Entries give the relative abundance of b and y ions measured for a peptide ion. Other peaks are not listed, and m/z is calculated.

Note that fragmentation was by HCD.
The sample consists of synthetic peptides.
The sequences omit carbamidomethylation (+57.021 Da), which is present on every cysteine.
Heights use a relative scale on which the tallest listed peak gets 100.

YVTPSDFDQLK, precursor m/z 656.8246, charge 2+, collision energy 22
147.113;1.77 y1
260.197;1.05 y2
263.139;72.36 b2
364.187;54.20 b3
388.255;1.99 y3
426.709;0.38 y7++
461.239;0.21 b4
475.235;33.86 y8++
503.282;1.16 y4
525.759;100.00 y9++
548.271;0.46 b5
575.293;0.70 y10++
650.351;2.80 y5
663.298;0.81 b6
765.378;1.60 y6
810.367;0.13 b7
852.410;3.93 y7
925.394;0.29 b8
949.463;68.80 y8
1050.510;46.44 y9
1053.452;0.33 b9
1149.579;1.48 y10
1166.536;0.47 b10

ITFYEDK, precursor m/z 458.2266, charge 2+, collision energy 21
147.113;1.38 y1
215.139;46.73 b2
262.140;5.88 y2
351.161;5.09 y5++
362.207;0.50 b3
391.182;3.23 y3
401.685;3.39 y6++
525.271;0.27 b4
554.246;14.14 y4
654.313;0.45 b5
701.314;100.00 y5
769.340;0.45 b6
802.362;55.22 y6

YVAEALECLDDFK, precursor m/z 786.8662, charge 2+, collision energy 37
147.113;24.90 y1
263.139;100.00 b2
294.181;56.49 y2
334.176;25.34 b3
409.208;28.88 y3
463.219;9.91 b4
524.235;35.99 y4
637.319;24.32 y5
797.350;42.21 y6
926.392;31.25 y7
1039.476;27.54 y8
1110.514;28.91 y9
1239.556;10.44 y10
1310.593;30.62 y11
1409.662;3.23 y12

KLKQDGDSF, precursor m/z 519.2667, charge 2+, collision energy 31
166.086;100.00 y1
242.186;21.74 b2
253.118;94.19 y2
393.211;26.32 b7++
436.727;25.29 b8++
498.340;12.00 b4
613.367;15.47 b5
668.252;21.28 y6
670.388;11.94 b6
785.415;43.51 b7
796.347;35.79 y7
872.447;47.02 b8
909.431;40.70 y8

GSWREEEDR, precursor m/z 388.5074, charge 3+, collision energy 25
145.061;7.84 b2
175.119;4.95 y1
244.124;0.24 b4++
290.146;6.63 y2
308.646;0.16 b5++
373.167;0.21 b6++
417.191;20.29 y6++
419.188;6.40 y3
487.241;0.81 b4
510.231;100.00 y7++
548.231;2.62 y4
553.747;4.53 y8++
616.284;0.45 b5
677.274;2.58 y5
745.326;0.18 b6

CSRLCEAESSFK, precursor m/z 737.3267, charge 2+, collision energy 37
147.113;100.00 y1
294.181;64.16 y2
381.213;29.30 y3
403.668;14.06 b6++
404.171;17.46 b3
439.186;11.90 b7++
468.245;27.83 y4
503.708;31.71 b8++
806.328;43.19 b6
877.365;41.99 b7
1006.408;54.93 b8
1093.440;28.78 b9
1180.472;44.12 b10

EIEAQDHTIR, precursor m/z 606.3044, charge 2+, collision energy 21
175.119;12.38 y1
243.134;36.35 b2
288.203;11.37 y2
372.177;20.87 b3
389.251;17.00 y3
420.720;27.22 y7++
443.214;10.30 b4
485.241;100.00 y8++
526.310;28.66 y4
541.783;38.48 y9++
641.337;40.16 y5
686.299;15.44 b6
769.395;39.26 y6
823.358;20.97 b7
840.432;46.51 y7
924.406;12.63 b8
969.475;89.55 y8
1037.490;14.69 b9

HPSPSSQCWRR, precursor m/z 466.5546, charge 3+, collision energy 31
175.119;16.75 y1
235.119;19.21 b2
490.230;2.44 y7++
538.756;30.37 y8++
582.272;26.12 y9++
630.799;100.00 y10++

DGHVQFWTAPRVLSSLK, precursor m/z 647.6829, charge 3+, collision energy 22
147.113;18.12 y1
310.115;45.45 b3
409.183;38.53 b4
450.287;6.06 y8++
485.806;7.78 y9++
536.330;10.76 y10++
537.242;8.94 b5
629.369;18.97 y11++
684.310;7.86 b6
702.904;37.28 y12++
754.394;5.96 b13++
766.933;100.00 y13++
816.467;78.70 y14++
841.426;18.78 b15++
897.968;8.67 b16++

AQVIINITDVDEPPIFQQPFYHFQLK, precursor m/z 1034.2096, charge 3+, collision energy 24
200.103;74.17 b2
299.171;100.00 b3
412.255;65.28 b4
525.340;21.97 b5
639.382;27.71 b6
895.475;63.53 y14++
959.996;19.87 y15++
1067.044;20.45 y17++
1079.567;17.13 y8
1124.557;31.10 y18++
1175.081;89.94 y19++
1231.623;18.48 y20++
1288.645;88.72 y21++
1345.187;60.89 y22++
1401.729;53.37 y23++
1451.263;16.92 y24++
1789.942;30.96 y14

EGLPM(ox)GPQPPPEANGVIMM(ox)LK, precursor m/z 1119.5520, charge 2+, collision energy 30
147.113;4.60 y1
300.155;4.60 b3
407.232;8.33 y3
538.273;11.43 y4
544.244;7.01 b5
601.265;7.15 b6
651.357;8.59 y5
658.341;4.24 y12++
706.867;29.74 y13++
807.447;5.20 y7
826.376;22.75 b8
847.934;4.80 y16++
921.490;7.64 y8
969.978;61.04 y18++
1218.622;10.82 y11
1315.675;19.85 y12
1412.728;100.00 y13
1637.839;6.37 y15
1694.860;7.90 y16

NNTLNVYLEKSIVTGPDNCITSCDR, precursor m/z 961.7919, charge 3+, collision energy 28
175.119;23.65 y1
229.093;76.37 b2
330.141;48.61 b3
450.177;11.35 y3
537.209;42.24 y4
557.268;13.20 b5
619.250;44.29 y10++
638.256;74.61 y5
647.761;31.79 y11++
656.336;20.78 b6
698.285;18.02 y12++
751.340;40.23 y6
819.400;11.52 b7
911.371;25.85 y7
911.925;14.43 y16++
929.981;13.32 b17++
976.446;12.60 y17++
1025.414;40.31 y8
1114.520;46.80 y19++
1140.441;8.76 y9
1164.054;14.33 y20++
1189.621;8.62 b10
1221.075;36.25 y21++
1237.494;77.25 y10
1277.617;25.37 y22++
1294.515;77.78 y11
1328.141;13.99 y23++
1395.563;100.00 y12
1488.806;9.19 b13
1494.631;47.39 y13
1694.747;9.04 y15

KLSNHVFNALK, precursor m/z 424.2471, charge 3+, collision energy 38
147.113;100.00 y1
242.186;9.86 b2
260.197;33.72 y2
290.664;19.17 b5++
329.218;2.20 b3
331.234;20.04 y3
340.198;10.57 b6++
413.732;5.64 b7++
414.740;11.49 y7++
443.261;9.39 b4
445.277;18.47 y4
470.754;9.53 b8++
471.761;3.42 y8++
506.272;8.62 b9++
515.277;5.58 y9++
580.320;53.37 b5
592.345;46.67 y5
679.389;11.67 b6
691.414;19.42 y6
826.457;3.38 b7
828.473;4.51 y7
940.500;2.80 b8